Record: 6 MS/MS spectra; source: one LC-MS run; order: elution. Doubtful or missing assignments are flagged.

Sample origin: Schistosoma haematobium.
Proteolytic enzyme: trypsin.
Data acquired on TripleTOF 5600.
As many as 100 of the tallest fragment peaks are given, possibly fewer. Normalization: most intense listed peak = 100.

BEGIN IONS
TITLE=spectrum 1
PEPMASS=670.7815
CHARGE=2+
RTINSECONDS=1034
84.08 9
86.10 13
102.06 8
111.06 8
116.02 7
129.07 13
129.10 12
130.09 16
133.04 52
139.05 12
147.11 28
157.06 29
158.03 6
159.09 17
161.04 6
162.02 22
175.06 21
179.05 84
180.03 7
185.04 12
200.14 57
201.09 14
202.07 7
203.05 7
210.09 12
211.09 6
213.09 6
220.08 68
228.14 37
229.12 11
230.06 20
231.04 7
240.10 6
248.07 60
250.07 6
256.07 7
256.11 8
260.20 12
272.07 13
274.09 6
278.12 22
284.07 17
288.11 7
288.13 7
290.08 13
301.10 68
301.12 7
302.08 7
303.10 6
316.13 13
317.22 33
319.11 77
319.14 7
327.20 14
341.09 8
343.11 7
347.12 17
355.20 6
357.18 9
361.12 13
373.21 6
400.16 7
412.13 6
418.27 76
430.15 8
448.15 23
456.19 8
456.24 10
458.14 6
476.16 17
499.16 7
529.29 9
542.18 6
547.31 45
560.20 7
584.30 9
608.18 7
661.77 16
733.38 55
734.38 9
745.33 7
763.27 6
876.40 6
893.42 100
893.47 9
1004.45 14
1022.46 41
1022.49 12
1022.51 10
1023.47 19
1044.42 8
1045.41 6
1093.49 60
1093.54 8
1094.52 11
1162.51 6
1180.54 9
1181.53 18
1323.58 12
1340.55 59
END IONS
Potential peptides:
  C[+57.0215]SAEC[+57.0215]WETGIK - 99%
Peak assignments:
- 147.11: y1
- 260.20: y2
- 317.22: y3
- 418.27: y4
- 547.31: y5
- 733.38: y6
- 893.42: y7
- 1022.46: y8
- 1093.49: y9
- 1180.54: y10
- 248.07: b2
- 319.11: b3
- 448.15: b4
- 608.18: b5
- 129.10: y1-H2O
- 130.09: y1-NH3
- 529.29: y5-H2O
- 876.40: y7-NH3
- 1004.45: y8-H2O
- 1162.51: y10-H2O
- 230.06: b2-H2O
- 301.10: b3-H2O
- 430.15: b4-H2O
- 133.04: a1
- 220.08: a2
- 661.77: precursor-H2O(2+)
- 1340.55: precursor
- 201.09: internal AE
- 272.07: internal EC[+57.0215]-H2O
- 288.13: internal WE-CO
- 290.08: internal EC[+57.0215]
- 316.13: internal WE
- 343.11: internal AEC[+57.0215]-H2O
- 347.12: internal C[+57.0215]W
- 361.12: internal AEC[+57.0215]
- 476.16: internal EC[+57.0215]W
- 84.08: immonium K-NH3
- 86.10: immonium L/I
- 102.06: immonium E
- 159.09: immonium W

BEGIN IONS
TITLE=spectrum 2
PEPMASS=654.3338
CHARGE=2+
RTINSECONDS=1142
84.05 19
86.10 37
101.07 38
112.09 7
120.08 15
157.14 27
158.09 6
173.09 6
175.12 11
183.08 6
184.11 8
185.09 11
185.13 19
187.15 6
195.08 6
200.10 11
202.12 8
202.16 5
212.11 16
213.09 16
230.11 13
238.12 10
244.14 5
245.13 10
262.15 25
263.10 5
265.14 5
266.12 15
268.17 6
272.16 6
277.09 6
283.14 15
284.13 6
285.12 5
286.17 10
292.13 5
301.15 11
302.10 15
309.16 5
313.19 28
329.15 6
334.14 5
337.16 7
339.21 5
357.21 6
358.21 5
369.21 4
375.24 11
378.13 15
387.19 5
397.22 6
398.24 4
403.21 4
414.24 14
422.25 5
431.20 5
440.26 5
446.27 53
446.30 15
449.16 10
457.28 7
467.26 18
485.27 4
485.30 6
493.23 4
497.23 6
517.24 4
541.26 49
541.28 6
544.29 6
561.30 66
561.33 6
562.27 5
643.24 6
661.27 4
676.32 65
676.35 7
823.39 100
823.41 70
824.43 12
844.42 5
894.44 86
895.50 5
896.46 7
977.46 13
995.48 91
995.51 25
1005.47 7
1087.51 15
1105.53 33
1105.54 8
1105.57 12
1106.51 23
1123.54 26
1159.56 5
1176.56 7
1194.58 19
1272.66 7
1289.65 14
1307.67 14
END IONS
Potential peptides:
  LAQTAFDDAISR - 99%
Peak assignments:
- 175.12: y1
- 262.15: y2
- 375.24: y3
- 446.27: y4
- 561.30: y5
- 676.32: y6
- 823.39: y7
- 894.44: y8
- 995.48: y9
- 1123.54: y10
- 562.27: y10(2+)
- 1194.58: y11
- 185.13: b2
- 313.19: b3
- 414.24: b4
- 485.27: b5
- 158.09: y1-NH3
- 244.14: y2-H2O
- 358.21: y3-NH3
- 977.46: y9-H2O
- 1105.53: y10-H2O
- 1106.51: y10-NH3
- 1176.56: y11-H2O
- 467.26: b5-H2O
- 157.14: a2
- 1307.67: precursor
- 173.09: internal TA
- 200.10: internal AQ
- 230.11: internal QT
- 263.10: internal FD
- 272.16: internal AIS
- 283.14: internal AQT-H2O
- 301.15: internal AQT
- 334.14: internal AFD
- 387.19: internal DAIS
- 449.16: internal AFDD
- 86.10: immonium L/I
- 101.07: immonium Q
- 120.08: immonium F

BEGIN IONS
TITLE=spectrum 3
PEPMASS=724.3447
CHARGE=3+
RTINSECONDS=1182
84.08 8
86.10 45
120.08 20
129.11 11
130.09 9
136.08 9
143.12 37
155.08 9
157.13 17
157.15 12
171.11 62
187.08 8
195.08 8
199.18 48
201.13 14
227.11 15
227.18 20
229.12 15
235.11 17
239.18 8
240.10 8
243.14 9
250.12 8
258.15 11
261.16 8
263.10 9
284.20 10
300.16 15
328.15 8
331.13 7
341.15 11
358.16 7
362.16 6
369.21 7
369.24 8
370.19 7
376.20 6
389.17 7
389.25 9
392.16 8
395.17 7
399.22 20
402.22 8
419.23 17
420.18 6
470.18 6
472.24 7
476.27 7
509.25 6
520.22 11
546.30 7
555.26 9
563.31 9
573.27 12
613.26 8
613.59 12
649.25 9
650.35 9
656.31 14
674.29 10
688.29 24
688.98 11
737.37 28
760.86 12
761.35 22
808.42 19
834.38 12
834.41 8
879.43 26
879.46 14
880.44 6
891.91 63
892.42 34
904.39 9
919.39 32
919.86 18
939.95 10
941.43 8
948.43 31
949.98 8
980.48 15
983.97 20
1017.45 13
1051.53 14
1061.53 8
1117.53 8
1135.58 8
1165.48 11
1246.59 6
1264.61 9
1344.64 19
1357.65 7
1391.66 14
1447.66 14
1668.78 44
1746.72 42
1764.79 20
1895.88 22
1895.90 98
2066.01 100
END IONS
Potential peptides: unidentified

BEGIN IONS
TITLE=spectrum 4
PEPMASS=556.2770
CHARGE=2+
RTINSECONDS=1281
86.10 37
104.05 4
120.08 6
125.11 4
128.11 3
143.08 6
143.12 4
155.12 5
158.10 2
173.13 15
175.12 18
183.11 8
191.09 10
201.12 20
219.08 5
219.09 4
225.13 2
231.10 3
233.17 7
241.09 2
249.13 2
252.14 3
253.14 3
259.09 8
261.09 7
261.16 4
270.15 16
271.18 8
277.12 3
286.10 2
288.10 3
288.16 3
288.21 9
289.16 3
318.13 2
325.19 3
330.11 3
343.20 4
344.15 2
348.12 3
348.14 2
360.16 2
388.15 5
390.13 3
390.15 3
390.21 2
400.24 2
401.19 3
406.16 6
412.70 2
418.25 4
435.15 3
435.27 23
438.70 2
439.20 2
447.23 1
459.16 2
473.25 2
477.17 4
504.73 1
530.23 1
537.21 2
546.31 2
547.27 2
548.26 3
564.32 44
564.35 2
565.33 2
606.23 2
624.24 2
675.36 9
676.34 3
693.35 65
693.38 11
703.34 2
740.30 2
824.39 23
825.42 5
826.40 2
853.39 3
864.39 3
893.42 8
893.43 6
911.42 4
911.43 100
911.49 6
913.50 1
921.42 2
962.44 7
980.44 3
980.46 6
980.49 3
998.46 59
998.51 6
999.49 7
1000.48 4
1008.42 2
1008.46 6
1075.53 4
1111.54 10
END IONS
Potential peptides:
  LSSMEEFIR - 99%
Peak assignments:
- 175.12: y1
- 288.21: y2
- 435.27: y3
- 564.32: y4
- 693.35: y5
- 824.39: y6
- 412.70: y6(2+)
- 911.43: y7
- 998.46: y8
- 201.12: b2
- 288.16: b3
- 271.18: y2-NH3
- 418.25: y3-NH3
- 546.31: y4-H2O
- 675.36: y5-H2O
- 676.34: y5-NH3
- 893.42: y7-H2O
- 980.46: y8-H2O
- 183.11: b2-H2O
- 270.15: b3-H2O
- 401.19: b4-H2O
- 530.23: b5-H2O
- 173.13: a2
- 547.27: precursor-H2O(2+)
- 191.09: internal SM-CO
- 219.08: internal SM
- 259.09: internal EE
- 388.15: internal EEF-H2O
- 406.16: internal EEF
- 477.17: internal SMEE
- 537.21: internal MEEF
- 86.10: immonium L/I
- 104.05: immonium M
- 120.08: immonium F

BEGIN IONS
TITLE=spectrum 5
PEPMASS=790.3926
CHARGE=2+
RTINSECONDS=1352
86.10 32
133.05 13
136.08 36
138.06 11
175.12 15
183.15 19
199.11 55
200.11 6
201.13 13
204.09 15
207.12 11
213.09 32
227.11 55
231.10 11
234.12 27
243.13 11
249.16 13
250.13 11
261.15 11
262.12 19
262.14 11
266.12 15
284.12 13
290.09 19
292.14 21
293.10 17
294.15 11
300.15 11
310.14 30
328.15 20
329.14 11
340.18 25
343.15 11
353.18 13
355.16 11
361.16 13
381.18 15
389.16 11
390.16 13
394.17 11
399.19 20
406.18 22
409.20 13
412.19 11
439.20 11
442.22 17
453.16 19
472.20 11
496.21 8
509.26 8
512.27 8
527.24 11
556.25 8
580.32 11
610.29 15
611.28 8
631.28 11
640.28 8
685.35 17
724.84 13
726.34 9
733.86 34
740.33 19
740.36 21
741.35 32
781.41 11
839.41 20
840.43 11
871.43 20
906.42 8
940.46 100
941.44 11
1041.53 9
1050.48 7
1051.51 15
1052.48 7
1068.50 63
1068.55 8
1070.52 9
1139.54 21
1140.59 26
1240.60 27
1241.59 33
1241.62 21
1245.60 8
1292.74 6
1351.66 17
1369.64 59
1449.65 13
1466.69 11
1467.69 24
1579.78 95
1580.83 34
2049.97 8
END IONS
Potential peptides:
  IPETAQTVC[+57.0215]EYLR - 50%
  IPETAQTVC[+57.0215]EYIR - 50%
Leucine and isoleucine cannot be told apart here.
Peak assignments for the first candidate:
- 740.33: y5
- 839.41: y6
- 940.46: y7
- 1068.50: y8
- 1139.54: y9
- 1240.60: y10
- 1369.64: y11
- 1466.69: y12
- 733.86: y12(2+)
- 340.18: b3
- 512.27: b5
- 1050.48: y8-H2O
- 1449.65: y12-NH3
- 724.84: y12-H2O(2+)
- 1579.78: precursor
- 310.14: internal PET-H2O
- 328.15: internal PET
- 527.24: internal PETAQ
- 86.10: immonium L/I
- 136.08: immonium Y

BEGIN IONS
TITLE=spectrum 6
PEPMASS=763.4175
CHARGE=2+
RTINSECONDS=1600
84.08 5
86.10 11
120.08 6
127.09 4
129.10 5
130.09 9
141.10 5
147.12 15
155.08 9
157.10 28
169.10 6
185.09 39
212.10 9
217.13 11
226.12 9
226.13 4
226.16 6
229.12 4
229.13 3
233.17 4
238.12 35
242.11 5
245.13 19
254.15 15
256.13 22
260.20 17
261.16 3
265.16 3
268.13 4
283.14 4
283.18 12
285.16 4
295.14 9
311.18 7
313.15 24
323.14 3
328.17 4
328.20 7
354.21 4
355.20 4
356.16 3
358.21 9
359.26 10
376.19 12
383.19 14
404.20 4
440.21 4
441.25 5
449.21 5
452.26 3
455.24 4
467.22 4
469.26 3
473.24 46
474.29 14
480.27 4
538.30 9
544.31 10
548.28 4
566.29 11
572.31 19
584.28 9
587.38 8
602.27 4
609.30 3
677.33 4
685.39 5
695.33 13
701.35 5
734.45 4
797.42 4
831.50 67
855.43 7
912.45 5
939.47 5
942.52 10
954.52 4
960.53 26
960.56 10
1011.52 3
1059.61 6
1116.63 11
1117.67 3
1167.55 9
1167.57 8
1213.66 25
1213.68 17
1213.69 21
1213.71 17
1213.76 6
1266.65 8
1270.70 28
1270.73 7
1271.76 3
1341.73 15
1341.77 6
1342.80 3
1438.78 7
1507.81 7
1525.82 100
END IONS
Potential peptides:
  SPAGPGVEPFLDVIK - 99%
Peak assignments:
- 147.12: y1
- 260.20: y2
- 359.26: y3
- 474.29: y4
- 587.38: y5
- 734.45: y6
- 831.50: y7
- 960.53: y8
- 1059.61: y9
- 1116.63: y10
- 1213.68: y11
- 1270.70: y12
- 1341.73: y13
- 1438.78: y14
- 185.09: b2
- 256.13: b3
- 313.15: b4
- 467.22: b6
- 566.29: b7
- 695.33: b8
- 939.47: b10
- 1167.57: b12
- 1266.65: b13
- 129.10: y1-H2O
- 130.09: y1-NH3
- 942.52: y8-H2O
- 238.12: b3-H2O
- 295.14: b4-H2O
- 449.21: b6-H2O
- 548.28: b7-H2O
- 677.33: b8-H2O
- 157.10: a2
- 285.16: a4
- 538.30: a7
- 1525.82: precursor
- 141.10: internal PA-CO
- 155.08: internal GP
- 169.10: internal PA
- 212.10: internal GPG
- 217.13: internal PF-CO
- 226.12: internal PAG
- 245.13: internal PF
- 254.15: internal PGV
- 261.16: internal FL
- 283.14: internal AGPG
- 358.21: internal PFL
- 376.19: internal FLD
- 383.19: internal PGVE
- 473.24: internal VEPF
- 572.31: internal PFLDV
- 685.39: internal PFLDVI
- 86.10: immonium L/I
- 120.08: immonium F